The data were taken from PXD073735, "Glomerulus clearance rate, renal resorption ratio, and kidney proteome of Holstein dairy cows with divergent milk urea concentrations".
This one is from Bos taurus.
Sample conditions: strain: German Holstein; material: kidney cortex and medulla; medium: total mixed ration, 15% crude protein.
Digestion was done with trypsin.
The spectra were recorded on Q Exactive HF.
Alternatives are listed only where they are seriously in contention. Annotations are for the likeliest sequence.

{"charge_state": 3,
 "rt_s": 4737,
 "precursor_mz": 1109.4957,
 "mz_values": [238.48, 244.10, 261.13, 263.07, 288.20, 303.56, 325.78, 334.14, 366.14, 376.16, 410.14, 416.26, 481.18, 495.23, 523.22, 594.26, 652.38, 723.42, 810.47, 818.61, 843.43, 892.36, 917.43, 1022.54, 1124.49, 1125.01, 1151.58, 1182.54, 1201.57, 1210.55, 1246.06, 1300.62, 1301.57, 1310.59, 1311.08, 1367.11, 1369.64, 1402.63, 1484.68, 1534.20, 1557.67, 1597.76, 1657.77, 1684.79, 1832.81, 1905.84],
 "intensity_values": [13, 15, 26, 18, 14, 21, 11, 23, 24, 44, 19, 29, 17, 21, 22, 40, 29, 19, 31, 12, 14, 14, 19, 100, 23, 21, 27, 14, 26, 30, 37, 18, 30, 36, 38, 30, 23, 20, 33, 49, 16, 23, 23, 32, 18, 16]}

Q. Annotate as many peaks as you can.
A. [(288.20, "y2+"), (416.26, "y3+"), (652.38, "y5+"), (723.42, "y6+"), (810.47, "y7+"), (1022.54, "y9+"), (1151.58, "y10+"), (1369.64, "y11+"), (1484.68, "y12+"), (1597.76, "y13+"), (1684.79, "y14+"), (1210.55, "y21++"), (1246.06, "y22++"), (1310.59, "y23++"), (1367.11, "y24++"), (1402.63, "y25++"), (261.13, "b2+"), (376.16, "b3+"), (523.22, "b4+"), (594.26, "b5+"), (1301.57, "y23-H2O++"), (495.23, "a4+"), (334.14, "internal DFA"), (410.14, "internal M(+15.99)DF"), (481.18, "internal M(+15.99)DFA")]

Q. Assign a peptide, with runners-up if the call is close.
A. LM(+15.99)DFAIEAGDEEGTFSLDW(+31.99)EPDSAHVQLR
Est. probability: 0.90
Next best: nothing close